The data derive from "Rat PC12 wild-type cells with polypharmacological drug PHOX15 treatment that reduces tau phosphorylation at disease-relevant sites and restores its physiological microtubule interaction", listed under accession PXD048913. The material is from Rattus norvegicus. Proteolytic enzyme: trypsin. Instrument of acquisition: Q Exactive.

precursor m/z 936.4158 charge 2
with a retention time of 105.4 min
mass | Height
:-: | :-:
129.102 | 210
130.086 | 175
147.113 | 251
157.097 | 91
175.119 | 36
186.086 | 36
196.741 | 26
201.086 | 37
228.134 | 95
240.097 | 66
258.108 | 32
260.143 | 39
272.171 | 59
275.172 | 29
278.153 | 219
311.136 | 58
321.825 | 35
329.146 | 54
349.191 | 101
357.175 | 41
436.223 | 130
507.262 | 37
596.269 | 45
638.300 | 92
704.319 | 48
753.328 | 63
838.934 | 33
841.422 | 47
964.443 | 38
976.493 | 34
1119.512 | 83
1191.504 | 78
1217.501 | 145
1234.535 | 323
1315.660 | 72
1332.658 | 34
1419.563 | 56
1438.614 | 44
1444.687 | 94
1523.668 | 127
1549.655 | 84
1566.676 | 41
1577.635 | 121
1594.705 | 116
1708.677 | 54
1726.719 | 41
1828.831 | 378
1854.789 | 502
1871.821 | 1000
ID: (+43.01)-LAEQAERYDDMASAMK
Est. probability: 90%
Modifications: carbamylation on the N-terminus
Cleavages seen: 11 of 15
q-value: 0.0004
From protein: 14-3-3 protein eta (Ywhah, P68511)
Location: 13-28
Organism: Rattus norvegicus
Order taken from the database: Q4-R7, Y8-D9
Assignments: y1 147.113, y2 278.153, y3 349.191, y4 436.223, y5 507.262, y6 638.300, y7 753.328, b1 157.097, b2 228.134, b3 357.175, b7 841.422, b9 1119.512, b10 1234.535, b13 1523.668, b14 1594.705, y1-NH3 130.086, y2-H2O 260.143, b10-NH3 1217.501, b14-NH3 1577.635, b15-NH3 1708.677, a1 129.102, parent 1871.821, internal AE 201.086, internal EQ-H2O 240.097, internal EQ 258.108, internal AEQ-H2O 311.136, internal AEQ 329.146